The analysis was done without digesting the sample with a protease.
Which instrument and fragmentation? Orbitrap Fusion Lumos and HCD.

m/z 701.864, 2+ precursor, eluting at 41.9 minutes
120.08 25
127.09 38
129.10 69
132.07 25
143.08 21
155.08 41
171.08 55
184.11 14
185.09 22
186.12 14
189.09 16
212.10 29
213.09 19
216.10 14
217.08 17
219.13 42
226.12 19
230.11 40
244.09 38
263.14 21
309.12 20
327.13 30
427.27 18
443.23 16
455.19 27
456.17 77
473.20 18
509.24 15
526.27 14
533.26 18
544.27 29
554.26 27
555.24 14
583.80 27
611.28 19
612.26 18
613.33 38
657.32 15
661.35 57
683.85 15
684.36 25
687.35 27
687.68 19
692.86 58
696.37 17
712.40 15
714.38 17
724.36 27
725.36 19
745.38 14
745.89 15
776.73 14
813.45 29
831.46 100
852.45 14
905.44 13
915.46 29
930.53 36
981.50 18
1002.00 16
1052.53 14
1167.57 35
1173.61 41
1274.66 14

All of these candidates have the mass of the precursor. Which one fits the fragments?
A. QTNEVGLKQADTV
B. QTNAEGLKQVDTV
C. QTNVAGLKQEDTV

Option: A; peptide: QTNEVGLKQADTV.

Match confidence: 0.99
Marked peaks:
* 189.09 = int DT-CO
* 212.10 = b2-H2O
* 213.09 = b2-NH3
* 216.10 = int TN
* 217.08 = int DT
* 219.13 = y2
* 230.11 = b2
* 244.09 = int NE
* 327.13 = b3-NH3
* 427.27 = int GLKQ
* 443.23 = int KQAD
* 455.19 = b4-H2O
* 456.17 = b4-NH3
* 473.20 = b4
* 533.26 = y5
* 554.26 = b5-H2O
* 555.24 = b5-NH3
* 583.80 = b11-H2O++
* 611.28 = b6-H2O
* 612.26 = b6-NH3
* 661.35 = y6
* 692.86 = p-H2O++
* 724.36 = b7-H2O
* 813.45 = y8-H2O
* 831.46 = y8
* 852.45 = b8-H2O
* 930.53 = y9
* 981.50 = b9-NH3
* 1052.53 = b10-NH3
* 1167.57 = b11-NH3
* 1173.61 = y11
* 1274.66 = y12